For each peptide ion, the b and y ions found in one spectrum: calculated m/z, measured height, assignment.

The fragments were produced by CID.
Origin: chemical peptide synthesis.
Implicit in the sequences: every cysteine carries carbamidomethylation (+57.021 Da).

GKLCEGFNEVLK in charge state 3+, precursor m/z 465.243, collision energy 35
147.113 15 y1
180.136 1 y3(2+)
186.124 30 b2
230.123 2 b4(2+)
244.658 3 y4(2+)
260.197 16 y2
294.644 8 b5(2+)
299.208 7 b3
301.679 21 y5(2+)
323.155 18 b6(2+)
359.265 23 y3
375.213 33 y6(2+)
396.689 60 b7(2+)
403.724 20 y7(2+)
453.711 49 b8(2+)
459.238 24 b4
488.308 33 y4
518.232 20 b9(2+)
548.261 6 y9(2+)
567.766 18 b10(2+)
588.281 17 b5
602.351 100 y5
604.803 32 y10(2+)
624.308 39 b11(2+)
645.302 18 b6
668.850 2 y11(2+)
749.419 26 y6
792.371 10 b7
806.441 14 y7
906.414 1 b8
935.483 2 y8
1035.456 1 b9
1134.525 2 b10

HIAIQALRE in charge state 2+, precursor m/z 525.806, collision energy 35
218.139 1 b4(2+)
251.150 36 b2
282.169 1 b5(2+)
304.162 14 y2
308.674 1 y5(2+)
317.687 1 b6(2+)
322.187 5 b3
365.216 1 y6(2+)
374.229 1 b7(2+)
417.246 3 y3
435.271 6 b4
452.280 11 b8(2+)
457.277 1 y8(2+)
488.283 5 y4
563.330 2 b5
616.341 13 y5
634.367 2 b6
729.425 15 y6
747.451 2 b7
800.462 100 y7
903.552 1 b8
913.547 13 y8

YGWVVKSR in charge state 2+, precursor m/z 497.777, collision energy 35
175.119 3 y1
221.092 7 b2
245.161 2 y4(2+)
262.151 13 y2
294.695 2 y5(2+)
367.205 1 b6(2+)
387.735 71 y6(2+)
390.246 34 y3
407.171 49 b3
416.245 53 y7(2+)
489.314 100 y4
506.240 13 b4
588.383 74 y5
605.308 9 b5
733.403 1 b6
774.462 13 y6
820.435 3 b7
831.484 8 y7

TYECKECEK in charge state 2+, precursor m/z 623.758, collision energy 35
265.118 31 b2
276.155 11 y2
283.118 2 y4(2+)
347.165 2 y5(2+)
394.161 17 b3
406.168 12 b6(2+)
427.181 33 y6(2+)
436.186 35 y3
491.702 44 y7(2+)
565.229 42 y4
573.234 34 y8(2+)
682.286 21 b5
693.324 38 y5
811.329 22 b6
853.354 98 y6
971.360 13 b7
982.397 100 y7
1100.402 34 b8
1145.460 9 y8

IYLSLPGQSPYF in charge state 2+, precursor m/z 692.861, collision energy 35
277.155 4 b2
329.150 3 y2
390.239 4 b3
426.202 7 y3
477.271 9 b4
513.234 12 y4
590.355 46 b5
641.293 2 y5
698.314 1 y6
744.429 1 b7
795.367 100 y7
872.488 11 b8
908.451 7 y8
959.520 5 b9
995.483 5 y9
1056.572 2 b10
1108.567 1 y10
1219.636 5 b11
1271.631 1 y11

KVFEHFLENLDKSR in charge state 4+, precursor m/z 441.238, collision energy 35
130.753 1 y3(3+)
175.119 1 y1
188.123 1 b3(2+)
195.627 5 y3(2+)
206.790 1 y5(3+)
228.171 1 b2
244.805 1 y6(3+)
253.140 2 y4(2+)
262.151 6 y2
263.475 1 b6(3+)
287.819 1 y7(3+)
301.169 1 b7(3+)
309.682 2 y5(2+)
321.174 5 b5(2+)
325.514 1 y8(3+)
344.183 1 b8(3+)
366.704 9 y6(2+)
374.536 8 y9(3+)
375.239 2 b3
382.198 1 b9(3+)
390.246 10 y3
394.708 2 b6(2+)
420.223 12 y10(3+)
431.225 6 y7(2+)
451.250 1 b7(2+)
458.235 1 b11(3+)
463.237 2 y11(3+)
487.767 30 y8(2+)
500.933 2 b12(3+)
504.282 2 b4
505.273 9 y4
512.260 45 y12(3+)
515.771 2 b8(2+)
529.944 1 b13(3+)
545.283 100 y13(3+)
561.301 28 y9(2+)
572.793 7 b9(2+)
618.357 1 y5
629.831 9 y10(2+)
641.341 5 b5
686.848 4 b11(2+)
694.352 6 y11(2+)
732.400 2 y6
767.886 3 y12(2+)
788.409 1 b6
861.442 1 y7
901.493 1 b7
974.527 1 y8
1030.536 1 b8
1121.595 1 y9
1144.579 1 b9

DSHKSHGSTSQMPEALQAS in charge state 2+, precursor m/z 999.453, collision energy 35
305.146 1 y3
340.125 1 b3
418.230 1 y4
468.220 2 b4
469.210 1 b9(2+)
489.267 1 y5
555.252 3 b5
618.309 1 y6
642.275 1 b12(2+)
692.311 4 b6
715.362 26 y7
722.330 1 y14(2+)
749.333 3 b7
755.323 3 b14(2+)
790.842 9 b15(2+)
829.894 5 y16(2+)
836.365 4 b8
846.403 11 y8
847.384 23 b16(2+)
898.423 10 y17(2+)
911.413 45 b17(2+)
937.412 23 b9
941.939 42 y18(2+)
946.931 100 b18(2+)
974.461 3 y9

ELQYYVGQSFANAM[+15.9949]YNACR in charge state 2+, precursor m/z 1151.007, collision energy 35
335.150 3 y2
371.193 2 b3
406.187 9 y3
520.230 17 y4
534.256 5 b4
617.261 1 y10(2+)
683.293 30 y5
697.319 13 b5
753.317 2 y13(2+)
796.388 28 b6
802.851 2 y14(2+)
830.328 29 y6
853.409 7 b7
884.383 8 y15(2+)
901.365 34 y7
965.914 7 y16(2+)
981.468 18 b8
1015.408 56 y8
1068.500 14 b9
1086.446 48 y9
1086.485 48 y18(2+)
1215.568 6 b10
1233.514 39 y10
1286.605 16 b11
1320.546 63 y11
1400.648 8 b12
1448.604 15 y12
1471.685 13 b13
1505.626 100 y13
1604.694 29 y14
1618.721 7 b14
1767.758 11 y15
1781.784 5 b15
1895.827 3 b16
1930.821 3 y16
1966.864 2 b17

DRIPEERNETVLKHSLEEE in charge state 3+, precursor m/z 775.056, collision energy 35
272.135 4 b2
277.103 2 y2
306.161 1 b5(2+)
372.164 1 y6(2+)
385.219 3 b3
406.146 4 y3
436.211 1 y7(2+)
448.733 5 b7(2+)
482.272 1 b4
492.753 1 y8(2+)
505.754 4 b8(2+)
519.230 5 y4
542.288 2 y9(2+)
570.276 22 b9(2+)
606.262 7 y5
611.315 52 b5
620.799 8 b10(2+)
657.333 4 y11(2+)
670.334 16 b11(2+)
714.354 11 y12(2+)
726.876 86 b12(2+)
740.357 18 b6
743.321 71 y6
790.923 100 b13(2+)
792.405 21 y13(2+)
856.926 71 y14(2+)
859.453 5 b14(2+)
871.416 17 y7
896.458 6 b7
902.969 8 b15(2+)
921.447 2 y15(2+)
959.511 15 b16(2+)
969.974 8 y16(2+)
984.500 10 y8
1010.501 3 b8
1024.032 19 b17(2+)
1026.516 9 y17(2+)
1083.568 3 y9
1088.553 6 b18(2+)
1104.566 1 y18(2+)
1139.544 2 b9
1184.616 8 y10
1240.592 1 b10
1313.658 1 y11
1339.660 1 b11
1427.701 2 y12
1452.744 1 b12

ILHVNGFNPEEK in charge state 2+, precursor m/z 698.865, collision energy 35
227.175 1 b2
276.155 4 y2
364.234 19 b3
382.185 1 y6(2+)
391.221 1 b7(2+)
405.198 1 y3
448.243 2 b8(2+)
463.303 9 b4
496.769 1 b9(2+)
502.251 13 y4
517.251 2 y9(2+)
561.291 1 b10(2+)
577.346 17 b5
585.781 100 y10(2+)
616.294 7 y5
625.812 2 b11(2+)
634.367 6 b6
642.323 9 y11(2+)
763.362 4 y6
781.436 8 b7
820.384 18 y7
895.478 15 b8
934.427 51 y8
992.531 1 b9
1033.495 26 y9
1121.574 8 b10
1170.554 6 y10
1250.616 6 b11
1283.638 1 y11